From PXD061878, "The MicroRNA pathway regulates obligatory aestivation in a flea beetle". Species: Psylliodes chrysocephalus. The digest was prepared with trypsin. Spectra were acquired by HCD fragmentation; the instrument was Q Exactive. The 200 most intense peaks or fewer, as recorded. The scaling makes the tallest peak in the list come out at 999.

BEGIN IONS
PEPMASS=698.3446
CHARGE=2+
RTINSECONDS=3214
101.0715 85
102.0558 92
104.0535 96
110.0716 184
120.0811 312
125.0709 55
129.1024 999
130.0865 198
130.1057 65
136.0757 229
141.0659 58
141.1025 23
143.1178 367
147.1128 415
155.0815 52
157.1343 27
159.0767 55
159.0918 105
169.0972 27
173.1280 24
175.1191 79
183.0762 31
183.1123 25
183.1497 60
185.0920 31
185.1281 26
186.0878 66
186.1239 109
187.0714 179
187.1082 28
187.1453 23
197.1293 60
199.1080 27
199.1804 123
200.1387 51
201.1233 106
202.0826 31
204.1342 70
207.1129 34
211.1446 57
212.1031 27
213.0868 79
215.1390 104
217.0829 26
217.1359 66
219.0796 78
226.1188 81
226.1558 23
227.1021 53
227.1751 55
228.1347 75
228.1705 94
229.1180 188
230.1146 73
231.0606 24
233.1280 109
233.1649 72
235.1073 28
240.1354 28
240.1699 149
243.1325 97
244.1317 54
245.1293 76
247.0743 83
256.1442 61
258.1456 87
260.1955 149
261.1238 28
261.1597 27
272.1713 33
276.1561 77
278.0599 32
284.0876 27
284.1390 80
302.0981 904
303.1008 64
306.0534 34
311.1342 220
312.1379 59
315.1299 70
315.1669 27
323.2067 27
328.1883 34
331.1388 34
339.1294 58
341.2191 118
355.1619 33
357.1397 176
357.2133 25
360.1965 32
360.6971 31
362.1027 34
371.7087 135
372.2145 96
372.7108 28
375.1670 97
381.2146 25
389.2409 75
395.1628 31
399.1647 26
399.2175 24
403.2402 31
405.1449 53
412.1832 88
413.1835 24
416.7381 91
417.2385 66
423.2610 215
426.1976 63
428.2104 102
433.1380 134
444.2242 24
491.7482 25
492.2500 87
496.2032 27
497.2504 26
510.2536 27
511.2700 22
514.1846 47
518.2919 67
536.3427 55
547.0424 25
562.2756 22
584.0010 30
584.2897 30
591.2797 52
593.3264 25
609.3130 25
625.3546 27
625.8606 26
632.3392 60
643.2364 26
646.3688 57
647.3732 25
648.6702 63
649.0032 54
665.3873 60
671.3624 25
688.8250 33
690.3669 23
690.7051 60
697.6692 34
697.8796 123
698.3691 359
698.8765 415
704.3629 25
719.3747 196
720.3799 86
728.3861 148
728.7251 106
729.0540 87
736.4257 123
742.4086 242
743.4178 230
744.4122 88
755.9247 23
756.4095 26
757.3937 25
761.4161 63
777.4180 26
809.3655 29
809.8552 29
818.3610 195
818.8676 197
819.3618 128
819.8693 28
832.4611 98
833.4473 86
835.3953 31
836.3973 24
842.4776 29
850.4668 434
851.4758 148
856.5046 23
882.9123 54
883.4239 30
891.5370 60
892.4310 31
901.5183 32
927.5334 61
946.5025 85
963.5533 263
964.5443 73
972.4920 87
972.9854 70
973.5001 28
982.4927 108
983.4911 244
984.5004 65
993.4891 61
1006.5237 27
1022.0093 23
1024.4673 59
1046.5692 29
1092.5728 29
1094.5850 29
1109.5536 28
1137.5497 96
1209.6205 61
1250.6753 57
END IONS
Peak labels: {"147.1128": "y1", "260.1955": "y2", "423.2610": "y3", "536.3427": "y4", "665.3873": "y5", "736.4257": "y6", "850.4668": "y7", "963.5533": "y8", "1094.5850": "y9", "1209.6205": "y10", "187.0714": "b2", "302.0981": "b3", "433.1380": "b4", "129.1024": "y1-H2O", "130.0865": "y1-NH3", "832.4611": "y7-H2O", "833.4473": "y7-NH3", "284.0876": "b3-H2O", "643.2364": "b6-NH3", "159.0767": "a2", "405.1449": "a4", "315.1299": "int(NAE)", "362.1027": "int(DDM)", "102.0558": "immonium E", "104.0535": "immonium M", "136.0757": "immonium Y", "130.1057": "y1-H2O iso1", "303.1008": "b3 iso1", "851.4758": "y7 iso1"}
Top candidate: ADDMINAEIYLK
Estimated confidence: 99%
Modifications: none
Calculated monoisotopic mass: 1394.6752 Da
Mass error: -0.4 ppm
From protein: Tetratricopeptide repeat protein 19 homolog, mitochondrial (PSYICH_LOCUS9659, A0A9P0D0B5)
Location: 267-278
Order not fixed by the main ion series: A1-D2